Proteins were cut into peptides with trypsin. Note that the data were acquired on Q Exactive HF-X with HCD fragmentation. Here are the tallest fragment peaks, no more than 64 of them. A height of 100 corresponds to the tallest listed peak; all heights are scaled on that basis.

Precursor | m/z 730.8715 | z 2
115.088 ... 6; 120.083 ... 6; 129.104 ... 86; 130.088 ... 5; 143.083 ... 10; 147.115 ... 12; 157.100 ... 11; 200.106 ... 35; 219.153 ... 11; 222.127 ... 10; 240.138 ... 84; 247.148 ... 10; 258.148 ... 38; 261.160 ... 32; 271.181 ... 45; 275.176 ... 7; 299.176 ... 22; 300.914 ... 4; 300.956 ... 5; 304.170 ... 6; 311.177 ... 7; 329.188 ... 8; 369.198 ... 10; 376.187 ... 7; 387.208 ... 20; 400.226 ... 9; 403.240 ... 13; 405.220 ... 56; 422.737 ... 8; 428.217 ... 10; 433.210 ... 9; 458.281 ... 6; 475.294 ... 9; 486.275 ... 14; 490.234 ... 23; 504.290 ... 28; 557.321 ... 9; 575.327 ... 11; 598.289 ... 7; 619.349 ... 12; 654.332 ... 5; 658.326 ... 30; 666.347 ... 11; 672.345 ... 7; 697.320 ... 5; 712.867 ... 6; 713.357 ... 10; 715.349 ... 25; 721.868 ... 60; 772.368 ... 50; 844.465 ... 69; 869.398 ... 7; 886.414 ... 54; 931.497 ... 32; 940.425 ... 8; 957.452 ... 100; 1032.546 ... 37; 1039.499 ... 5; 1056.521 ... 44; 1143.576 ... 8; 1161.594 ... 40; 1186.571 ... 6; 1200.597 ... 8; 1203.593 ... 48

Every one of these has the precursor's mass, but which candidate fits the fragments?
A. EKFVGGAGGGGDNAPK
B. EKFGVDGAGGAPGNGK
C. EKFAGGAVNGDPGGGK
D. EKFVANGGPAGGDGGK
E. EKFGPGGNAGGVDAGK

D: EKFVANGGPAGGDGGK. For the b and y ions, the match counts are 11 for A, 6 for B, 7 for C, 17 for D and 8 for E.

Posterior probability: 99%
Matched peaks:
y1	147.115
y3	261.160
y4	376.187
y5	433.210
y6	490.234
y8	658.326
y9	715.349
y10	772.368
y11	886.414
y12	957.452
y13	1056.521
y14	1203.593
y15^2	666.347
b2	258.148
b3	405.220
b4	504.290
b5	575.327
y1-18	129.104
y1-17	130.088
y12-17	940.425
y13-17	1039.499
y14-17	1186.571
b2-18	240.138
b3-18	387.208
b4-18	486.275
b5-18	557.321
b6-17	672.345
precursor-18^2	721.868
int. FV-28	219.153
int. FV	247.148
imm F	120.083
Further peaks fit a co-eluting peptide: AAGVETSPQGSTVQK, charge 2, m/z 730.39; its peaks: b2 143.083, b3 200.106, y2 275.176, b4 299.176, b5 428.217, y4 475.294, y6 619.349, b8 713.357, y8 844.465, y9 931.497, y10 1032.546, y11 1161.594